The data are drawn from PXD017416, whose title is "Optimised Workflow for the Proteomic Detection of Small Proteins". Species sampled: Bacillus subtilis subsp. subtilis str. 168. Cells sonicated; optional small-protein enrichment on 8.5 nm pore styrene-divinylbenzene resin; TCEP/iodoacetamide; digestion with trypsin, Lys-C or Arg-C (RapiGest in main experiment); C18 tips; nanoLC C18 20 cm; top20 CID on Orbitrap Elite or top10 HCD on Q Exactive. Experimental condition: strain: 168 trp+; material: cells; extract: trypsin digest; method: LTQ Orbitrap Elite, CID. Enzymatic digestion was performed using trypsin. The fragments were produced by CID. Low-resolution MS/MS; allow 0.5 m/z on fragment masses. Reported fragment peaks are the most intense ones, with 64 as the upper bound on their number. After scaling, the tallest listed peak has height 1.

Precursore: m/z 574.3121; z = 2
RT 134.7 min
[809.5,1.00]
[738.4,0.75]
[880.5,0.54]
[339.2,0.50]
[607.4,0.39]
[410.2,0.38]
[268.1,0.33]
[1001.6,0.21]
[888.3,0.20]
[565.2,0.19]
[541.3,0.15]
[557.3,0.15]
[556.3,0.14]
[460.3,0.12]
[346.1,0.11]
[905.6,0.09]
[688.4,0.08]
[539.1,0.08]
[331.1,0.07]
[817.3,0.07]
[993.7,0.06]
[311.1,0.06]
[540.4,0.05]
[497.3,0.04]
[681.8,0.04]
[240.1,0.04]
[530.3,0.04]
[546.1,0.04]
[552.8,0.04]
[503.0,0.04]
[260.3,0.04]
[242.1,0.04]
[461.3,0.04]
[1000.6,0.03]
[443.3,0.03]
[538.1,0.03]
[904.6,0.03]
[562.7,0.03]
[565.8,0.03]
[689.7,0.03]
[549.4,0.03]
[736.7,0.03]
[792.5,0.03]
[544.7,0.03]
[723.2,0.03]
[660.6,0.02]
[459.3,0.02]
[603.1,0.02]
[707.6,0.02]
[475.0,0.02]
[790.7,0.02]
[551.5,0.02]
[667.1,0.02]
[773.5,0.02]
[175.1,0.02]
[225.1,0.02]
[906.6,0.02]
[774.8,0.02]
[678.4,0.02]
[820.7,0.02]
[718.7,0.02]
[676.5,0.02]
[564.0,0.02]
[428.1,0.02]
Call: [Delta:H(2)C(2)]-AGLAAMFEAIK (fairly high)
Modifications: an acetaldehyde adduct on the N-terminus
Calculated monoisotopic mass: 1146.6107 Da
Intensity explained: 76%
Bonds covered: 8 of 10
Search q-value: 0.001
Protein: Uncharacterized protein YqjE (yqjE, P54542)
Organism: Bacillus subtilis
Observed mass: 1146.610 Da
Annotated peaks:
- a(3), 240.1
- y(2)-H2O, 242.1
- y(2), 260.3
- b(3), 268.1
- a(4), 311.1
- y(3), 331.1
- b(4), 339.2
- b(5), 410.2
- y(4)-NH3, 443.3
- y(4), 460.3
- y(4) iso1, 461.3
- b(6), 541.3
- parent-H2O^2, 565.2
- y(5), 607.4
- b(7), 688.4
- y(6), 738.4
- y(7), 809.5
- b(8), 817.3
- y(8), 880.5
- b(9), 888.3
- b(10), 1001.6